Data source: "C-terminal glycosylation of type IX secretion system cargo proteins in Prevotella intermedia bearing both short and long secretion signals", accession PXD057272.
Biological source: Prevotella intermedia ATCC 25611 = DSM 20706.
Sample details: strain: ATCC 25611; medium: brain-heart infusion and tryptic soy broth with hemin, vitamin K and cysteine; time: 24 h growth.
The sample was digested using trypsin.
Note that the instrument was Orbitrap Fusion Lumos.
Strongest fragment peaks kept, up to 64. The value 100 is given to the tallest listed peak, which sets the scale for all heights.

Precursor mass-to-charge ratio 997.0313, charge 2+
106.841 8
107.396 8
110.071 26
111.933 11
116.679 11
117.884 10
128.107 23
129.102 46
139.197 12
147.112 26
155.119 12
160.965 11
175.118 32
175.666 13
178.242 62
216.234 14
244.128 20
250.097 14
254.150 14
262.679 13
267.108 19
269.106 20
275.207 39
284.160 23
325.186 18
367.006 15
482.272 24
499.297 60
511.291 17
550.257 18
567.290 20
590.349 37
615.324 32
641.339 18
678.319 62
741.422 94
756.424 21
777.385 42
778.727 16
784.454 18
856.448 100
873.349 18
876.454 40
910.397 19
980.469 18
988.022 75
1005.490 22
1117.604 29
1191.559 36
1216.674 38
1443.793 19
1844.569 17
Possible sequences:
1. (ac)-IQEHQVVEGEVISIDKK: 65%
Observed mass: 1992.048 Da
Annotation: {"precursor-H2O²⁺": 988.02, "b5": 678.32, "y1-H2O": 129.10, "b6": 777.39, "b7": 876.45, "y2": 275.21, "y11": 1216.67, "y5": 590.35, "b10": 1191.56, "y10": 1117.60, "imm H": 110.07, "y1": 147.11, "b2": 284.16, "a1": 128.11, "b8": 1005.49, "y13": 1443.79, "b4": 550.26}